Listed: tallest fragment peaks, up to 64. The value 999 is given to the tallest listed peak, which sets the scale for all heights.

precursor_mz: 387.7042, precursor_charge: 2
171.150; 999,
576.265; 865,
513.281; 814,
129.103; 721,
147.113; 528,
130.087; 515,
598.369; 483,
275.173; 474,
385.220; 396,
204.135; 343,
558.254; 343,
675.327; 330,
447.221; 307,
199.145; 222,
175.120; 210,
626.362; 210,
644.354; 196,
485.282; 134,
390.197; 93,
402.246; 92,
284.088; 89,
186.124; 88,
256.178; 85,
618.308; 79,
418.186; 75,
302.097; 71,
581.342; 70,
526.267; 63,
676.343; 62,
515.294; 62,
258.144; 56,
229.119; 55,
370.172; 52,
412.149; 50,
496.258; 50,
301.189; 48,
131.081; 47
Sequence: VVEGDAGK (almost certain)
Modified residues: none
Molecular formula: C32H55N9O13
Precursor mass error: +2.5 ppm
Backbone bonds with an ion: 7 of 7
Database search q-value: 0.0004
Explained peaks:
171.150; 999 a2,
576.265; 865 y6,
513.281; 814 n/a,
129.103; 721 y1-H2O,
147.113; 528 y1,
130.087; 515 y1-NH3,
598.369; 483 n/a,
275.173; 474 y3,
385.220; 396 n/a,
204.135; 343 y2,
558.254; 343 y6-H2O,
675.327; 330 y7,
447.221; 307 y5,
199.145; 222 b2,
175.120; 210 n/a,
626.362; 210 n/a,
644.354; 196 n/a,
485.282; 134 n/a,
390.197; 93 y4,
402.246; 92 n/a,
284.088; 89 int(EGD-H2O),
186.124; 88 y2-H2O,
256.178; 85 n/a,
618.308; 79 n/a,
418.186; 75 n/a,
302.097; 71 int(EGD),
581.342; 70 n/a,
526.267; 63 n/a,
676.343; 62 n/a,
515.294; 62 n/a,
258.144; 56 y3-NH3,
229.119; 55 int(VE),
370.172; 52 n/a,
412.149; 50 n/a,
496.258; 50 n/a,
301.189; 48 n/a,
131.081; 47 n/a

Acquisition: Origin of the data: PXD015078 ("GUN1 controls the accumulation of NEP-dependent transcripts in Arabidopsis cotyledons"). The analysed material came from Arabidopsis thaliana. Recorded for this sample: strain: Col-0; genotype: wild type; material: seedlings (cotyledons); treatment: none (no lincomycin); time: 6 days after sowing; extract: soluble protein fraction. The proteins were cleaved with trypsin. The instrument used was Q Exactive.